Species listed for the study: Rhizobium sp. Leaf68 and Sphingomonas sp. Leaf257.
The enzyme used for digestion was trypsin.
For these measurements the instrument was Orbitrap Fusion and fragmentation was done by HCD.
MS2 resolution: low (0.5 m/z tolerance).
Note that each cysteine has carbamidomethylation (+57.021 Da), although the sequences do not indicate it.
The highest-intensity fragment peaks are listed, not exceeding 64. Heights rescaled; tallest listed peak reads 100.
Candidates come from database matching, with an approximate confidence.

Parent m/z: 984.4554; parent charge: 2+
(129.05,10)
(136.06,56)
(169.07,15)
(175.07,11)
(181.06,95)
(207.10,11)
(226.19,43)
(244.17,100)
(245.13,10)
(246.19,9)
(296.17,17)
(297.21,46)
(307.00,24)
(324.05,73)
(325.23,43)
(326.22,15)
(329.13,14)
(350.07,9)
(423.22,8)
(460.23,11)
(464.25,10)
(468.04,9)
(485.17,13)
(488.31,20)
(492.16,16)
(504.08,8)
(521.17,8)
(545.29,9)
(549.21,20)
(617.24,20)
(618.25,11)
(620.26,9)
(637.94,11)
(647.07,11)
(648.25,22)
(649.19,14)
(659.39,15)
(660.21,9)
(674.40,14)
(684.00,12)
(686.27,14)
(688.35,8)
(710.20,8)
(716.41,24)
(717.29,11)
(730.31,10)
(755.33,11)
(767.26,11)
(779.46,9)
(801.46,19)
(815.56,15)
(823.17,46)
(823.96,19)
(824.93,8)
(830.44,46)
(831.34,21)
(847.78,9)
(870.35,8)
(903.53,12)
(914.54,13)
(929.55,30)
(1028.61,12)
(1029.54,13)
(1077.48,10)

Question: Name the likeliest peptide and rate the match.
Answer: YCPAGVYEVVGVEEGDPK 99%

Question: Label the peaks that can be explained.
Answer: y2 +PK 244.17, y5 +EGD 545.29, y6 +E 674.40, y8 +GV 830.44, y9 +V 929.55, y10 +V 1028.61, y16²⁺ 823.17, b2 +YC 324.05, b4 +PA 492.16, b5 +G 549.21, b6 +V 648.25, y1-H2O 129.05, y2-H2O 226.19, y7-H2O 755.33, a2 296.17, a4 464.25, a5 521.17, a6 620.26, y8 iso1 831.34

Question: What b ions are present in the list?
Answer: b2, b4, b5 and b6.